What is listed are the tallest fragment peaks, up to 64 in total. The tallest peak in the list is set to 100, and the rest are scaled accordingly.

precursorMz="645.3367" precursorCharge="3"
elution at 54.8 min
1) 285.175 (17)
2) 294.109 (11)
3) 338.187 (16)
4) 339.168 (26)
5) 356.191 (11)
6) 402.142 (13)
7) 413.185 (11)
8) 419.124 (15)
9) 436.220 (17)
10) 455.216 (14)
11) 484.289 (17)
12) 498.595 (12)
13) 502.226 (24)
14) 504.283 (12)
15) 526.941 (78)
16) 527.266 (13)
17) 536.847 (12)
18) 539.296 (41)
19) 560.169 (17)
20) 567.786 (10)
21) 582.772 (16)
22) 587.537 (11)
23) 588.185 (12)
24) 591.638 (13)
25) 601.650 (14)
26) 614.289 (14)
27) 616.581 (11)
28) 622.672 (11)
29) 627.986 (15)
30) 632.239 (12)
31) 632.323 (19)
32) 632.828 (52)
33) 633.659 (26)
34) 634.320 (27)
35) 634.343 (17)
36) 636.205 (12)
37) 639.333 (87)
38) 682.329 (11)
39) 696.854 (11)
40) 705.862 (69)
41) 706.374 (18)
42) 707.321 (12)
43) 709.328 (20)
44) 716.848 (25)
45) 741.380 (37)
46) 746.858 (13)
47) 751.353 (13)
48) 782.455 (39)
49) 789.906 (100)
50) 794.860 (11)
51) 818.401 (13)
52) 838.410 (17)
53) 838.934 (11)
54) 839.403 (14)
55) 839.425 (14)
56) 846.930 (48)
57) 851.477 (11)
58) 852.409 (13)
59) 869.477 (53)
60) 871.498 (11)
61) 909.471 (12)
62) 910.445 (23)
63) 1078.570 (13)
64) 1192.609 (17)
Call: QINPAFADAHSNLASIHK [very high]
PTMs: none
Elemental formula: C85H132N26O26
Precursor error: +4.0 ppm
Share of listed intensity explained: 55%
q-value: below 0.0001
From protein: UDP-N-acetylglucosamine--peptide N-acetylglucosaminyltransferase 110 kDa subunit (OGT, O15294)
Taxon: Homo sapiens
Peptide ends: one end was not made by the enzyme
Labelled peaks: 789.906 (y15 2+); 639.333 (precursor-H2O 3+); 526.941 (y15 3+); 705.862 (y13 2+); 869.477 (y8); 846.930 (y16 2+); 539.296 (y10 2+); 782.455 (y7); 741.380 (y14 2+); 339.168 (b3-NH3); 716.848 (b14-H2O 2+); 910.445 (b9-H2O); 632.323 (y12 2+); 436.220 (b4-NH3); 484.289 (y4); 838.410 (y16-NH3 2+); 1192.609 (y11); 338.187 (b3-H2O); 839.403 (b8-H2O); 851.477 (y8-H2O); 696.854 (y13-H2O 2+); 356.191 (b3)

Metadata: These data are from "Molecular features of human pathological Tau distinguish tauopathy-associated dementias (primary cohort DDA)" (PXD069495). The analysed material came from Homo sapiens. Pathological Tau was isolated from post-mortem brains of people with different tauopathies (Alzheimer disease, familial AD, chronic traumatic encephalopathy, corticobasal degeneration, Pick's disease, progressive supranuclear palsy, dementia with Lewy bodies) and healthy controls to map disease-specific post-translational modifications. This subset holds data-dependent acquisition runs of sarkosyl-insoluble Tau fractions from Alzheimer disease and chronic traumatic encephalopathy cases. Experimental condition: material: cerebral cortex; clinical group: chronic traumatic encephalopathy; extract: sarkosyl-insoluble fraction. Peptides were produced with trypsin as the protease. The spectra were recorded on timsTOF Pro.